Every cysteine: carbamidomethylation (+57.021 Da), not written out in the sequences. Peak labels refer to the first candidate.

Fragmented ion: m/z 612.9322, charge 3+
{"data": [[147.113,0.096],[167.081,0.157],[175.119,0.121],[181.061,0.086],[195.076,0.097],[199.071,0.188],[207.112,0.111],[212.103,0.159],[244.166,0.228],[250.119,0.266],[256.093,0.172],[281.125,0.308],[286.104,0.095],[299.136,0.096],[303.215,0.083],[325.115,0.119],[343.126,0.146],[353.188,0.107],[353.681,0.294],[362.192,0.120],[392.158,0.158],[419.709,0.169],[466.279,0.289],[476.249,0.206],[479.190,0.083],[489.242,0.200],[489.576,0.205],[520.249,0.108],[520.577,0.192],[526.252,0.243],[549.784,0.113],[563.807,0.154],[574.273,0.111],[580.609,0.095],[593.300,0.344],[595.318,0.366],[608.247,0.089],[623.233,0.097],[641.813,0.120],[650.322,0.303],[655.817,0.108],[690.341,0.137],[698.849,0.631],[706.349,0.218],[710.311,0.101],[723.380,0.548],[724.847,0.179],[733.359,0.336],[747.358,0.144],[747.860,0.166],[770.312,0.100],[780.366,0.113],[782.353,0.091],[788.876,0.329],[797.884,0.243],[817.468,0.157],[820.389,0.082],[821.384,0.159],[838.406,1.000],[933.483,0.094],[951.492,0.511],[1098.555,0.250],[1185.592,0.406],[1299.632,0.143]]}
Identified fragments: y6 838.406 | y11(2+) 698.849 | y5 723.380 | y7 951.492 | y9 1185.592 | y4 595.318 | y9(2+) 593.300 | y12-H3PO4(2+) 733.359 | PNS-H2O internal 281.125 | y10(2+) 650.322 | y5-NH3(2+) 353.681 | y3 466.279 | y8 1098.555 | y13-H3PO4(2+) 797.884 | y5-NH3 706.349 | y7(2+) 476.249 | b3-H2O 256.093 | y6(2+) 419.709 | PN internal 212.103 | y6-NH3 821.384 | b4-H3PO4 343.126 | y10 1299.632 | y11-NH3(2+) 690.341 | y10-NH3(2+) 641.813 | y5(2+) 362.192 | y8(2+) 549.784 | y5-H2O(2+) 353.188 | PNS internal 299.136 | y1 147.113 | y7-H2O 933.483 | y12(2+) 782.353 | y2 303.215 | y6-H2O 820.389
Peptide call: GSES[+79.9663]PNSFLDQEYRK
How sure: almost certain, 99%
Also possible: none in contention
Mass error: +1.1 ppm; Stretches of unproven order: G1-E3

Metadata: The analysed material came from Mus musculus. Experimental condition: strain: C57; material: sensorimotor cortex homogenate; treatment: monomeric alpha-synuclein (control); time: 3 months post-injection; extract: phosphopeptide enrichment (PolyMAC). Proteins were proteolysed with trypsin. Instrument and fragmentation method: Orbitrap Fusion Lumos, HCD.